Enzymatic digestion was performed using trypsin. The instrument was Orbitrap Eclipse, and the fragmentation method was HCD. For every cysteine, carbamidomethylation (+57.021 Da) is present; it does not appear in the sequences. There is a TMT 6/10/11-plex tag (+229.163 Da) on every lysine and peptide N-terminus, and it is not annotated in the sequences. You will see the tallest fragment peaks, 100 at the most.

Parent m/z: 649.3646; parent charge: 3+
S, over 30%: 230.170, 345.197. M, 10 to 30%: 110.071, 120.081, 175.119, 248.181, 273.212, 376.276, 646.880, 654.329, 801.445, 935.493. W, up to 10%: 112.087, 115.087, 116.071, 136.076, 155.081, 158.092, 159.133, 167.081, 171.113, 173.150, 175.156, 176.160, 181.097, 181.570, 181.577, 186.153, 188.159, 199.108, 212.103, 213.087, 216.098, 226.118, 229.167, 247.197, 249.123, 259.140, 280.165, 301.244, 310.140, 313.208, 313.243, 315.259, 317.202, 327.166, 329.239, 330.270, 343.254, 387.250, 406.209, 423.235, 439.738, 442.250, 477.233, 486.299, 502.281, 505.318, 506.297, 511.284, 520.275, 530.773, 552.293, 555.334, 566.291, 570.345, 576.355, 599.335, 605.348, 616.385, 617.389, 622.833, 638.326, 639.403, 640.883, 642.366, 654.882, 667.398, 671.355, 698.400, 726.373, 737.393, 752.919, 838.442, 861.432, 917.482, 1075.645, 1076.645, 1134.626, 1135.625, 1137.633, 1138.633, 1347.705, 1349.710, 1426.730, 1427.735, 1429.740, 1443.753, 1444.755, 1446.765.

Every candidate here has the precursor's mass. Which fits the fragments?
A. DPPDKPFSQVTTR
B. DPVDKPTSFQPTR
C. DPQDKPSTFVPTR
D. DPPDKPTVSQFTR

D, i.e. DPPDKPTVSQFTR.

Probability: 0.99
Matched peaks:
tag ion 230.170
b1 345.197
y8 935.493
y1 175.119
y9++ 646.880
F immonium 120.081
b4 654.329
y12++ 801.445
b5++ 506.297
y11++ 752.919
int PPD 310.140
b2 442.250
int PPDK 667.398
b7++ 605.348
y1-NH3 158.092
y2-NH3 259.140
y5 638.326
y7 838.442
int PDK 570.345
y3-NH3 406.209
b8++ 654.882
y6 737.393
a1 317.202
y3 423.235
b9++ 698.400
y8-H2O 917.482
y11+++ 502.281
R-NH3 immonium 112.087